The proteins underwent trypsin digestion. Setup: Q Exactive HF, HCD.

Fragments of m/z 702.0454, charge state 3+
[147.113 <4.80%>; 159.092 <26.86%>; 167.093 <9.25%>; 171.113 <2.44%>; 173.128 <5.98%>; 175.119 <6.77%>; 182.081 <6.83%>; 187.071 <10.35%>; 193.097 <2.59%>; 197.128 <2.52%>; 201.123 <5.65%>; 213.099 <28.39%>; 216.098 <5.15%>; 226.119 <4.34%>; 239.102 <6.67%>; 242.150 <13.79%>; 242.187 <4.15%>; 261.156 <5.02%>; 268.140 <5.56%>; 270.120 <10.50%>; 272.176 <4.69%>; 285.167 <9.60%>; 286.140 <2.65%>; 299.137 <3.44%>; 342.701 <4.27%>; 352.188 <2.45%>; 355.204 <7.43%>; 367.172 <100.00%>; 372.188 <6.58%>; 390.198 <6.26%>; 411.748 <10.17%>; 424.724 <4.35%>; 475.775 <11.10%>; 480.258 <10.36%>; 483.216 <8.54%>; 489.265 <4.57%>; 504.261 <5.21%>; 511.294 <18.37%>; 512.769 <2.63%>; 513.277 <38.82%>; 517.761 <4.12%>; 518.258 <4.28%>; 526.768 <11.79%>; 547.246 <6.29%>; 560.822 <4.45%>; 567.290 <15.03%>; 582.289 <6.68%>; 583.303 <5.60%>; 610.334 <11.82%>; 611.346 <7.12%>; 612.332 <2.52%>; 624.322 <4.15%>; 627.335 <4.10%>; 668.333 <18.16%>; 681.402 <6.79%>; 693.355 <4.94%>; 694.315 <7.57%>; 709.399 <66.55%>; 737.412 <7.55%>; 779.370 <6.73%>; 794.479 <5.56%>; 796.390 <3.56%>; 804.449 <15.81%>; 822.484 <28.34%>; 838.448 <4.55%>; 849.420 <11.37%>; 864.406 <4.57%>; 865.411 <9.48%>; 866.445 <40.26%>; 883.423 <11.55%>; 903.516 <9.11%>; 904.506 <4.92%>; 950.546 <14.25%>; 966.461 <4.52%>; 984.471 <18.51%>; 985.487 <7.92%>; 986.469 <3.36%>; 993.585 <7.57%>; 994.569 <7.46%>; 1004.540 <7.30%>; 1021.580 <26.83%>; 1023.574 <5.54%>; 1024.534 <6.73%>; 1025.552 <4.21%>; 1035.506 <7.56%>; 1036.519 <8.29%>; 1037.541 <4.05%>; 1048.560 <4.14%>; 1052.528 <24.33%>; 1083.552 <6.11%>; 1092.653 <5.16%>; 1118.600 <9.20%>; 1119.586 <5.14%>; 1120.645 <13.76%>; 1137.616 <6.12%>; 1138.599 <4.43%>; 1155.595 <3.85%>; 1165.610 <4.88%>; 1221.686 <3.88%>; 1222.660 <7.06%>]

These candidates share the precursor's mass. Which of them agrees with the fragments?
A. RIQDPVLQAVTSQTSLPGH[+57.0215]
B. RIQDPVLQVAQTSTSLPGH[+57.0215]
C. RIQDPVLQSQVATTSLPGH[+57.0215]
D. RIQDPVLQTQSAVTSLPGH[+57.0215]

Candidate A: RIQDPVLQAVTSQTSLPGH[+57.0215].

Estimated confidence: 90%
Matched peaks: 213.099 y1, 270.120 y2, 367.172 y3, 480.258 y4, 567.290 y5, 668.333 y6, 796.390 y7, 883.423 y8, 984.471 y9, 1083.552 y10, 513.277 b4, 610.334 b5, 709.399 b6, 355.204 b6²⁺, 822.484 b7, 411.748 b7²⁺, 950.546 b8, 475.775 b8²⁺, 1021.580 b9, 511.294 b9²⁺, 1120.645 b10, 560.822 b10²⁺, 1221.686 b11, 611.346 b11²⁺, 779.370 y7-NH3, 865.411 y8-H2O, 966.461 y9-H2O, 1004.540 b9-NH3, 681.402 a6, 993.585 a9, 1092.653 a10, 171.113 int AV, 173.128 int VT-CO, 197.128 int PV, 201.123 int VT, 216.098 int SQ, 242.150 int IQ